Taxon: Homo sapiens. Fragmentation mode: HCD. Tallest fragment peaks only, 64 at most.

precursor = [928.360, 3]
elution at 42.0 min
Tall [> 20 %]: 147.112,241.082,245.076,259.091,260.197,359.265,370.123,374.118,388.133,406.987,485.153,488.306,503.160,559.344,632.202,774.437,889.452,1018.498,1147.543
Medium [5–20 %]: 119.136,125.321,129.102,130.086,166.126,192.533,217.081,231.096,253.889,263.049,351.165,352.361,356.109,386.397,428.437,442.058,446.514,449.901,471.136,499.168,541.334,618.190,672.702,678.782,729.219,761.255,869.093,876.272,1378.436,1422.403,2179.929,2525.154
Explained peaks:
y1-18 129.102
y1-17 130.086
y1 147.112
a2 217.081
int. EE-28 231.096
int. EE-18 241.082
b2 245.076
int. EE 259.091
y2 260.197
b3-18 356.109
y3 359.265
int. EEE-18 370.123
b3 374.118
int. EEE 388.133
b4-18 485.153
y4 488.306
b4 503.160
y5-18 541.334
y5 559.344
b5 632.202
y7 774.437
b7 876.272
y8 889.452
y9 1018.498
y10 1147.543
b11 1378.436
Proposed peptides:
1. DEEEEEDDEEEEEEEDSQAEVLK - 0.99
Calculated mass: 2782.0472 Da
Intensity explained: 78%
Cleavages seen: 15 of 22
Protein: Protein phosphatase 1 regulatory subunit 1B (PPP1R1B, Q9UD71)
Observed mass: 2782.058 Da
Order not shown by the fragments: D1-E2, E6-D7, D8-E11, S17-Q18